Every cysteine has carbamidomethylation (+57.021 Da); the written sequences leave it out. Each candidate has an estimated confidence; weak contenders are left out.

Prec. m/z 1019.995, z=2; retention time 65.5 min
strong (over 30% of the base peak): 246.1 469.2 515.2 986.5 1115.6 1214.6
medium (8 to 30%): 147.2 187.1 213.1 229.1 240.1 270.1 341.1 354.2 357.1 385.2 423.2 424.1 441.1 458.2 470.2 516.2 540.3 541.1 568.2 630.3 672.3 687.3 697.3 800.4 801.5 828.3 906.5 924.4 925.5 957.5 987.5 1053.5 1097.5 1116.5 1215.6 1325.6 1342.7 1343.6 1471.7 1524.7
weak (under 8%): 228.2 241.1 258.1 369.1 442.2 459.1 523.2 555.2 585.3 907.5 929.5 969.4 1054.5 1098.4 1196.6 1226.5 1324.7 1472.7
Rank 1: (pyro)-QELDVEKVEGELGDGPDVK
P(correct): 0.99
Other possibilities: none close
Formula: C87H139N21O35
Calculated monoisotopic mass: 2037.9742 Da
Share of listed intensity explained: 79%
Bond coverage: 16 of 18
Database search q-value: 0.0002
Observed mass: 2037.975 Da
Fragment matches:
mz,ion
147.2,y1
213.1,a2
228.2,y2-H2O
229.1,y2-NH3
241.1,b2
246.1,y2
354.2,b3
458.2,y4
469.2,b4
470.2,b4 iso1
515.2,y5
516.2,y5 iso1
540.3,a5
568.2,b5
630.3,y6
687.3,y7
697.3,b6
800.4,y8
801.5,y8 iso1
906.5,b8-H2O
924.4,b8
925.5,b8 iso1
929.5,y9
969.4,y10-NH3
986.5,y10
987.5,y10 iso1
1053.5,b9
1054.5,b9 iso1
1097.5,y11-H2O
1115.6,y11
1116.5,y11 iso1
1196.6,y12-H2O
1214.6,y12
1215.6,y12 iso1
1325.6,y13-NH3
1342.7,y13
1343.6,y13 iso1
1471.7,y14
1472.7,y14 iso1
1524.7,b14

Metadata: Cleaved with trypsin. Tandem mass spectra were obtained by HCD. Low-resolution MS/MS; allow 0.5 m/z on fragment masses.